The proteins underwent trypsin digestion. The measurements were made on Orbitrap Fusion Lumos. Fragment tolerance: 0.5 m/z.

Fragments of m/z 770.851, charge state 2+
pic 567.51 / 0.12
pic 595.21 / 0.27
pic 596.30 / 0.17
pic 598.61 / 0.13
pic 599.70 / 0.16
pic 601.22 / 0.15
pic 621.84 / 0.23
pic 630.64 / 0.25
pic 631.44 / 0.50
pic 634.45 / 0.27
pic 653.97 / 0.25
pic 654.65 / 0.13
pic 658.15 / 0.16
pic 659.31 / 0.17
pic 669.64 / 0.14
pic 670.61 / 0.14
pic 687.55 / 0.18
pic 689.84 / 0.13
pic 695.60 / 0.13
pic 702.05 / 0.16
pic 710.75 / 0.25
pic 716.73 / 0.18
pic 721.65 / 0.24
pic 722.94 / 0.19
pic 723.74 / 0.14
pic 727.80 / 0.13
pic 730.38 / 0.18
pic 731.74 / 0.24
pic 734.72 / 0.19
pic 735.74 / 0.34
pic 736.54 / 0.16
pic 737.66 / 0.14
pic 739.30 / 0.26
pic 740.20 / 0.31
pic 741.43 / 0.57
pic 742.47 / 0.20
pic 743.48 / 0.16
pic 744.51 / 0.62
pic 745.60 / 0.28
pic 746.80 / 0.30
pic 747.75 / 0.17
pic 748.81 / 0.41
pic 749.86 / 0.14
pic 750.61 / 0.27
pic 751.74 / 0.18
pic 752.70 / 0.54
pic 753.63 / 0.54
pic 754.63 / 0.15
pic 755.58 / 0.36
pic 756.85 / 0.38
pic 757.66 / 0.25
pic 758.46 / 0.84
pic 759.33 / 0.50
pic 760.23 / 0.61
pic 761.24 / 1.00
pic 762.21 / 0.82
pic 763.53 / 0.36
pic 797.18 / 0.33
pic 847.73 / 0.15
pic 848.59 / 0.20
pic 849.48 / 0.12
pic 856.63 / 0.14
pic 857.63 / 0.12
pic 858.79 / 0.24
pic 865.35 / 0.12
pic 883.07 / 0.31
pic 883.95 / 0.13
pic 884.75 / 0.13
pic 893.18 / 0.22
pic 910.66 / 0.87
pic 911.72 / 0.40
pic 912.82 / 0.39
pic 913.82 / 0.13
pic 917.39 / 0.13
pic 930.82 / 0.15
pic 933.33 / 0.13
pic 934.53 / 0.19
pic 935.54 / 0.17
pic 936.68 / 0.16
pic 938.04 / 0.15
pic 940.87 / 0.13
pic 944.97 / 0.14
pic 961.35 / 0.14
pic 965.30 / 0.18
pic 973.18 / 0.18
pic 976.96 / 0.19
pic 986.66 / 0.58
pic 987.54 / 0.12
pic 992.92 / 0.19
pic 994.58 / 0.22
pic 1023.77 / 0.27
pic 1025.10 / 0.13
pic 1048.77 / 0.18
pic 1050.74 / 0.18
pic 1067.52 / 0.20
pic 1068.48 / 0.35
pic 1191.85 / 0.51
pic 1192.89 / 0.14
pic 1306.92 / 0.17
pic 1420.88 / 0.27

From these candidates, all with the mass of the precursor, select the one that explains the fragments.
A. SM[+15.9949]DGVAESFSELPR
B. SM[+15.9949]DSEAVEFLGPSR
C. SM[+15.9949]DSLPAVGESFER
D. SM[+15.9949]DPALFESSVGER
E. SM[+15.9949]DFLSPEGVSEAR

The peptide is SM[+15.9949]DPALFESSVGER (D). In terms of matched b and y ions, the counts are 9 for A, 7 for B, 5 for C, 11 for D and 6 for E.

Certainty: confident, 99%
Ions assigned: b6 = 631.44, y6 = 634.45, y7 = 763.53, y8 = 910.66, y8 13C = 911.72, b9 = 994.58, y9 = 1023.77, y11 = 1191.85, y11 13C = 1192.89, y12 = 1306.92